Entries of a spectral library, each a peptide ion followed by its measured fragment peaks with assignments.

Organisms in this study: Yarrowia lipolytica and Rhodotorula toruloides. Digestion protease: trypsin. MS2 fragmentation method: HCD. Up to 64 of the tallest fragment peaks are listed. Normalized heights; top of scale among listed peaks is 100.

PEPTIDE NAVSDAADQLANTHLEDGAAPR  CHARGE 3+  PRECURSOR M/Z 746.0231
110.071 3 imm(H)
120.080 3
141.065 6
148.217 13
148.238 4
158.091 29 a2
178.310 3
178.326 5
186.086 27 b2
226.117 4
244.092 3 int. DQ
249.122 5
255.142 3 y2-NH3
268.129 6 b3-NH3
272.171 13 y2
277.118 5
285.155 30 b3
343.209 6 y3
376.187 5
414.247 3 y4
471.267 16 y5
494.236 11
558.254 4 b6
595.284 3
595.786 4
626.311 7 y12^2
626.800 4
689.035 3
715.341 6 y7
728.353 3
729.354 7
738.369 10 y14-NH3^2
738.867 10 y14-NH3^2 13C
740.358 5 p-NH3^3
795.890 4 y15-NH3^2
796.377 3
804.393 8 y15^2
804.892 15
828.415 6 y8
839.906 7 y16^2
840.410 18
875.428 8 y17^2
875.931 17
900.427 3
932.947 6 y18^2
933.443 25
965.482 8 y9
967.954 11 y19-NH3^2
976.459 27 y19^2
976.959 100
987.467 25
988.446 3
1017.488 6 y20-NH3^2
1025.986 6 y20^2
1026.493 33
1066.523 5 y10
1066.993 5
1115.093 3
1116.504 4
1180.572 10 y11
1190.558 4
1241.595 4
1251.616 10 y12
1364.671 5 y13
Chance of being right: 0.99

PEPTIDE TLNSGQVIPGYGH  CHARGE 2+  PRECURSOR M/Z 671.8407
110.071 1 imm(H)
156.076 7 y1
159.090 1
174.086 2 int. NS-CO
178.318 2
187.143 26 a2
202.082 5 int. NS
213.097 6 y2
215.138 11 b2
228.133 2 int. LN
273.118 1 int. SGQ
329.181 4 b3
343.164 1
369.149 1
372.188 2 int. LNSG
375.166 3 int. PGYG
376.161 3 y3
387.163 3 int. NSGQ
393.175 3
416.213 2 b4
433.183 4 y4
455.224 2 b5-H2O
469.205 2
473.235 2 b5
485.274 1
486.231 4
512.224 4
530.235 100 y5
555.771 2 y11-H2O^2
556.260 1 y11-NH3^2
564.774 2 y11^2
565.262 1
566.256 2
581.300 1
582.289 2
583.280 2 b6-H2O
584.270 1 b6-NH3
599.312 3
601.296 3 b6
625.311 1
643.320 22 y6
662.314 1
662.833 3 p-H2O^2
665.325 4
682.350 5 b7-H2O
683.336 4 b7-NH3
700.361 5 b7
742.388 11 y7
778.409 2
795.440 2 b8-H2O
796.419 3 b8-NH3
813.445 3 b8
853.422 3 y8-NH3
870.445 3 y8
910.440 1 y9-NH3
923.445 1
927.467 11 y9
973.477 1
1014.498 10 y10
1024.485 1
1111.521 2 y11-NH3
1128.541 15 y11
1252.595 1
Chance of being right: 0.99

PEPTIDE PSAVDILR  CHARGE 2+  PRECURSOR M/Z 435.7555
116.070 1
157.097 17 a2
167.081 6 b2-H2O
175.119 8 y1
185.092 16 b2
238.118 9 b3-H2O
256.129 9 b3
271.176 2 y2-NH3
286.140 1 int. AVD
288.203 2 y2
327.202 4 a4
355.197 3 b4
373.171 1 int. SAVD
401.287 15 y3
426.749 2 p-H2O^2
470.223 3 b5
486.257 1
499.286 1 y4-NH3
516.313 19 y4
583.309 1 b6
615.381 20 y5
686.418 51 y6
755.438 5 y7-H2O
756.423 1 y7-NH3
773.448 100 y7
773.578 1
783.434 6
Chance of being right: 0.99

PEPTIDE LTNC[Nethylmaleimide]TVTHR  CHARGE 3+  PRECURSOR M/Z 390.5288
110.071 24 imm(H)
118.329 10
132.257 13
136.075 27
142.122 16
148.213 34
148.226 69
175.119 70 y1
178.312 23
178.327 19
187.144 27 a2
201.069 19
262.152 33
285.231 14
311.807 16
312.179 28 y2
340.701 34
413.227 100 y3
469.298 29
469.713 22 y7-NH3^2
512.296 47 y4
520.240 25 y8-NH3^2
528.750 33 y8^2
613.345 57 y5
780.410 24
841.402 68 y6
Chance of being right: 0.99